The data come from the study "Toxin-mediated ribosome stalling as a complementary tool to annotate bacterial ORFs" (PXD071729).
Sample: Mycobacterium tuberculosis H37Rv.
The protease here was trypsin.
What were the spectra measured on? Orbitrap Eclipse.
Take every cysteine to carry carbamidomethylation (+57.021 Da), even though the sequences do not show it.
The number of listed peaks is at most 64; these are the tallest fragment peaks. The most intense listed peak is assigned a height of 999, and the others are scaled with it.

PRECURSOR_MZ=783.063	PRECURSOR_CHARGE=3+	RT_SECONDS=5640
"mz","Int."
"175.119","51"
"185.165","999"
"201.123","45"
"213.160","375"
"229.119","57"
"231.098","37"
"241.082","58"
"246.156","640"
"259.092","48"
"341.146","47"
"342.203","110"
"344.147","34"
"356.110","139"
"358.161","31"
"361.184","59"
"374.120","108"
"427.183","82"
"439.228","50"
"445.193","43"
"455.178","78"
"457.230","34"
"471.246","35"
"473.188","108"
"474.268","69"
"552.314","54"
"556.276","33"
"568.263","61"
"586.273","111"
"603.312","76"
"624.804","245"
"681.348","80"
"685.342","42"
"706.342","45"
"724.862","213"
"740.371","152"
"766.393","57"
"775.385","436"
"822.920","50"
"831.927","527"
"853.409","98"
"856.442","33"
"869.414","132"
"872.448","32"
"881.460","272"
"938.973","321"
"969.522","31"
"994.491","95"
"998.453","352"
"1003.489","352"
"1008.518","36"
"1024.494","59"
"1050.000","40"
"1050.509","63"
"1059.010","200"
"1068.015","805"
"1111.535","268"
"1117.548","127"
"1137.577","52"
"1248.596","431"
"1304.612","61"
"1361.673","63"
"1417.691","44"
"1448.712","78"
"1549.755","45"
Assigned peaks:
175.119	y1+ +R
246.156	y2+ +A
361.184	y3+ +D
474.268	y4+ +I
603.312	y5+ +E
740.371	y6+ +H
869.414	y7+ +E
998.453	y8+ +E
1111.535	y9+ +I
556.276	y9++
1248.596	y10+ +H
624.804	y10++
1361.673	y11+ +I
681.348	y11++
1448.712	y12+ +S
724.862	y12++
1549.755	y13+ +T
775.385	y13++
831.927	y14++ +L
881.460	y15++ +V
938.973	y16++ +D
1003.489	y17++ +E
1068.015	y18++ +E
1117.548	y19++ +V
213.160	b2+ +LV
342.203	b3+ +E
471.246	b4+ +E
586.273	b5+ +D
685.342	b6+ +V
822.920	y14-H2O++
872.448	y15-H2O++
994.491	y17-H2O++
1059.010	y18-H2O++
568.263	b5-H2O+
185.165	a2+
201.123	internal SI
229.119	internal VE
231.098	internal EE-CO
241.082	internal EE-H2O
259.092	internal EE
344.147	internal EDV
356.110	internal EED-H2O
358.161	internal VEE
374.120	internal EED
439.228	internal TSIH
457.230	internal EDVL
473.188	internal VEED
Matches:
* LVEEDVLTSIHIEEHEIDAR - very strong
Monoisotopic mass: 2346.1703 Da | Bond coverage: 19 of 19 | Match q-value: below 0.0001 | Source protein: DNA-directed RNA polymerase subunit beta (rpoB, P9WGY9) | Protein's organism: Mycobacterium tuberculosis